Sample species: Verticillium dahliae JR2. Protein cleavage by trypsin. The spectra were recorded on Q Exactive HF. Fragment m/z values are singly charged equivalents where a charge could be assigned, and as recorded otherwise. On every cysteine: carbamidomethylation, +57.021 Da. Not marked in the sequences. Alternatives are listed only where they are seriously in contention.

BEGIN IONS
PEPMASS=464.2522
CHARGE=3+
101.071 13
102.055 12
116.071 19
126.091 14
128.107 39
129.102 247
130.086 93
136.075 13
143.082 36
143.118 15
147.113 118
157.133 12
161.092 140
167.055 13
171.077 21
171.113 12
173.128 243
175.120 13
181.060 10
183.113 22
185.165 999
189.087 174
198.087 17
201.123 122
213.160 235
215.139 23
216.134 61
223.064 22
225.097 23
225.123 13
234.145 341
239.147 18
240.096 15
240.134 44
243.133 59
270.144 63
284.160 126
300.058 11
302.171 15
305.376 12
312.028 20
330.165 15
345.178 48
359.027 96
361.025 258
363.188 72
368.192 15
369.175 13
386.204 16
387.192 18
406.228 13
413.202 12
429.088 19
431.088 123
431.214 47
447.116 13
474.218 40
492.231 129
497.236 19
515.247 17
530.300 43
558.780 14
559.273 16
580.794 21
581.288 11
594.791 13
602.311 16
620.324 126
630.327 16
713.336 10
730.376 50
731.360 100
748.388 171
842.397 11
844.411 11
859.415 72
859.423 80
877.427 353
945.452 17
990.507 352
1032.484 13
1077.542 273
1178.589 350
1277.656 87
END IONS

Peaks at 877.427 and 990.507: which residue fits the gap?
The separation is 113.080, consistent with leucine or isoleucine (L/I) at residue mass 113.084.

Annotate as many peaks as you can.
147.113 = y1 | 234.145 = y2 | 363.188 = y3 | 492.231 = y4 | 620.324 = y5 | 748.388 = y6 | 877.427 = y7 | 990.507 = y8 | 1077.542 = y9 | 1178.589 = y10 | 1277.656 = y11 | 213.160 = b2 | 129.102 = y1-H2O | 130.086 = y1-NH3 | 216.134 = y2-H2O | 345.178 = y3-H2O | 474.218 = y4-H2O | 602.311 = y5-H2O | 730.376 = y6-H2O | 731.360 = y6-NH3 | 859.415 = y7-H2O | 580.794 = y10-H2O 2+ | 581.288 = y10-NH3 2+ | 630.327 = y11-H2O 2+ | 185.165 = a2 | 161.092 = int. TS-CO | 171.077 = int. TS-H2O | 173.128 = int. VT-CO | 183.113 = int. VT-H2O | 189.087 = int. TS | 201.123 = int. VT | 215.139 = int. IE-CO | 225.123 = int. IE-H2O | 243.133 = int. IE | 284.160 = int. TSI-H2O | 302.171 = int. TSI | 330.165 = int. SIE | 368.192 = int. EQK-H2O | 386.204 = int. EQK | 431.214 = int. TSIE | 515.247 = int. EQKE | 101.071 = Imm-Q | 102.055 = Imm-E

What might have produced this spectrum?
#1 IVTSIEQKEESK (prob. 99%)